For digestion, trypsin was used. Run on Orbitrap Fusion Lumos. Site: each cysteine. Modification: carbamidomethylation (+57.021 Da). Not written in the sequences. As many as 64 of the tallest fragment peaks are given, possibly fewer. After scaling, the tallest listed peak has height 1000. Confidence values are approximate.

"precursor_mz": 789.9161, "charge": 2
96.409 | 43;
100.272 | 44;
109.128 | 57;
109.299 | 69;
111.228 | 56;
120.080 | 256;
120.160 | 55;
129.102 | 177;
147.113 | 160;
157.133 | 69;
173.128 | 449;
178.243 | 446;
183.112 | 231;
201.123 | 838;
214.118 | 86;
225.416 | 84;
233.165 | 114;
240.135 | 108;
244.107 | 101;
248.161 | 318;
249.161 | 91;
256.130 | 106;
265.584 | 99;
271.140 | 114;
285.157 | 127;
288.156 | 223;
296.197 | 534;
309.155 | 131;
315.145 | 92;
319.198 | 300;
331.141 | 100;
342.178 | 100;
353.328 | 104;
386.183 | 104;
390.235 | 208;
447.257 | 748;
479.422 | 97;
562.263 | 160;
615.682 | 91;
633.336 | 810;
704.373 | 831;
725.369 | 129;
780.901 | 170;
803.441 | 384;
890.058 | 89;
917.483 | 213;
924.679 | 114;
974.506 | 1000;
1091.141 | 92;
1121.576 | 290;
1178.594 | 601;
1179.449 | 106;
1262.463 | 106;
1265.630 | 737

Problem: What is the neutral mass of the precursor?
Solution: The value is 1577.818 Da, the product of (m/z − 1.00728) and 2.

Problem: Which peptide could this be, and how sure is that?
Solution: ISLSGFGNVAWGAATK (99%)

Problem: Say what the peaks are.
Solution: 147.11 -> y1, 248.16 -> y2, 319.20 -> y3, 390.24 -> y4, 447.26 -> y5, 633.34 -> y6, 704.37 -> y7, 803.44 -> y8, 917.48 -> y9, 974.51 -> y10, 1121.58 -> y11, 1178.59 -> y12, 1265.63 -> y13, 201.12 -> b2, 129.10 -> y1-H2O, 183.11 -> b2-H2O, 296.20 -> b3-H2O, 173.13 -> a2, 214.12 -> NV internal, 244.11 -> WG internal, 271.14 -> GNV internal, 285.16 -> NVA internal, 288.16 -> SLS internal, 315.15 -> AWG internal, 342.18 -> GNVA internal, 386.18 -> AWGA internal, 120.08 -> imm F

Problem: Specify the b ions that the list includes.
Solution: b2.